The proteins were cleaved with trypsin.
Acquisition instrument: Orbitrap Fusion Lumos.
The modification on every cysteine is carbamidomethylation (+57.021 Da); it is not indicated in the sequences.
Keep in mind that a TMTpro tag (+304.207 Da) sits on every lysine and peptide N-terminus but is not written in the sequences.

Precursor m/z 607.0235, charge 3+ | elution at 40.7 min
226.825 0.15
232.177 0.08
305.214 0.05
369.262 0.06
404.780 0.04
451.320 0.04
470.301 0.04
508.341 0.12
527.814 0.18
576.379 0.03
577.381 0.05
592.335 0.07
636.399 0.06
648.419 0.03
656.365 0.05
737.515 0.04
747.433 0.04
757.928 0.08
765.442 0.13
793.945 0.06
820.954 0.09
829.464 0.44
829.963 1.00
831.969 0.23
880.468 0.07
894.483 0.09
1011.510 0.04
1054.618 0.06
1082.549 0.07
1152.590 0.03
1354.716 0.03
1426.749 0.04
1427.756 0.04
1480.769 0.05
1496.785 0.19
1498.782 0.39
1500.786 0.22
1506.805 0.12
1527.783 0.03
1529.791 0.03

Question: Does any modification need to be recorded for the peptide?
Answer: No, nothing to report.

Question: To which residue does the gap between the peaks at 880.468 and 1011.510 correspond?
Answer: Gap 131.042: methionine (M), residue mass 131.040.

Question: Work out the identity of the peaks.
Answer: y1 +K (451.320); y2 +G (508.341); y3 +Q (636.399); y4 +E (765.442); y5 +D (880.468); y6 +M (1011.510); y7 +A (1082.549); b1 +K (737.515); b1++ (369.262); b2++ +A (404.780); b3++ +M (470.301); b4 +D (1054.618); b4++ (527.814); b5++ +E (592.335); b6++ +Q (656.365); y4-H2O (747.433); intact tag (305.214)

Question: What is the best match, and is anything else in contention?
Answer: KAMDEQGK
Estimated probability: 99%

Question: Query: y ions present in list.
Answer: y1, y2, y3, y4, y5, y6 and y7.

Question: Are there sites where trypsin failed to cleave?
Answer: Cleavage did not occur after K1; the total is 1.

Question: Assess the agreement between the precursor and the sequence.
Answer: The m/z should be 607.0236 in theory, so the error is -0.2 ppm.

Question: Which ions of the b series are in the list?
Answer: b1, b2, b3, b4, b5 and b6.